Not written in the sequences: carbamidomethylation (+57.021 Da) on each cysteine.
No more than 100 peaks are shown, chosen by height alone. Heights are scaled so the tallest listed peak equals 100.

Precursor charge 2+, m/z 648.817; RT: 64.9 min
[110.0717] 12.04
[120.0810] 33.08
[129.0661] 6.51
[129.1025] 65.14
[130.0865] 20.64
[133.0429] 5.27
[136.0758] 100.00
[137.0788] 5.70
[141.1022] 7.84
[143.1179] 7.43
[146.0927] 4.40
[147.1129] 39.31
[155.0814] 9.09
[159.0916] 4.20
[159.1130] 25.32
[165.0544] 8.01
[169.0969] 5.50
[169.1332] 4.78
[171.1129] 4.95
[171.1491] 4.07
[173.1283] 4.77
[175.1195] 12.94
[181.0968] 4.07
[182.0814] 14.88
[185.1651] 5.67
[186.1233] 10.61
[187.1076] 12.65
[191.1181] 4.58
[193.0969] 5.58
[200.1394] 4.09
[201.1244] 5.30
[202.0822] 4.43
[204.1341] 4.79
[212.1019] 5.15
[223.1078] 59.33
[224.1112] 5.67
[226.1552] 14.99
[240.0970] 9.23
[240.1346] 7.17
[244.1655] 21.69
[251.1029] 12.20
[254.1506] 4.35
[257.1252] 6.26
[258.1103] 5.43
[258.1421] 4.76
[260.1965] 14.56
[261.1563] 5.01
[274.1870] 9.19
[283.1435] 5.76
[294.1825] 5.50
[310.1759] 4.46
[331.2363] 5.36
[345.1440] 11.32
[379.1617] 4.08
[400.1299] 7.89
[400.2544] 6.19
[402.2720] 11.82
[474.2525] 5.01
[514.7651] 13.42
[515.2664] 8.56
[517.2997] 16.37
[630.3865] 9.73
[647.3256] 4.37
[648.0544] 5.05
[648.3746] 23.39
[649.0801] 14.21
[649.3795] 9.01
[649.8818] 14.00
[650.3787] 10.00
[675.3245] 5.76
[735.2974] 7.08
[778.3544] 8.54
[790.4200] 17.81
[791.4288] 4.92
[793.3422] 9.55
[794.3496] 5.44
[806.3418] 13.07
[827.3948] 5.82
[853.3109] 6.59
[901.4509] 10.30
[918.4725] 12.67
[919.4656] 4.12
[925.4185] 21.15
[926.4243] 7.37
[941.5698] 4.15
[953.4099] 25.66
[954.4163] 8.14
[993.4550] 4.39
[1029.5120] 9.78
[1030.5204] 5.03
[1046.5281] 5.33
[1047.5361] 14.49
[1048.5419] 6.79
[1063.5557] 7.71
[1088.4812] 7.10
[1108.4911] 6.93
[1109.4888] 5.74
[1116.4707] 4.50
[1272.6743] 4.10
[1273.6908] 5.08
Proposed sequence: SYQQCIDAALK
Match confidence: 99%
Chemical formula: C55H89N15O19S
Explained intensity: 42%
Backbone bonds with an ion: 9 of 10
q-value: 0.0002
Neutral mass: 1295.619 Da
Ions assigned: y1-H2O (129.10); y1-NH3 (130.09); imm C(cam) (133.04); imm Y (136.08); imm Y isotope (137.08); y1 (147.11); a2 (223.11); a2 isotope (224.11); b2 (251.10); DAA internal (258.11); y2 (260.20); y3 (331.24); b3 (379.16); y4 (402.27); y9-H2O++ (514.77); y9-H2O++ isotope (515.27); y5 (517.30); y6 (630.39); y7 (790.42); y7 isotope (791.43); y8-NH3 (901.45); y8 (918.47); y9-NH3 (1029.51); y9-NH3 isotope (1030.52); y9 (1046.53)

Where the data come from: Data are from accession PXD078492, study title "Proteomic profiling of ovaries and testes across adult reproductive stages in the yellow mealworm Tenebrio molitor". Species: Tenebrio molitor. The study profiles the proteomes of adult yellow mealworm gonads to follow reproductive ageing. Ovaries and testes were taken from one eclosion cohort at 1, 20 and 50 days after eclosion: newly emerged adults, peak oviposition and post-peak. The sample: material: ovary; time: 1 days post-eclosion. The proteins were cleaved with trypsin. The peptide ions were fragmented by HCD; the mass spectrometer was Q Exactive HF.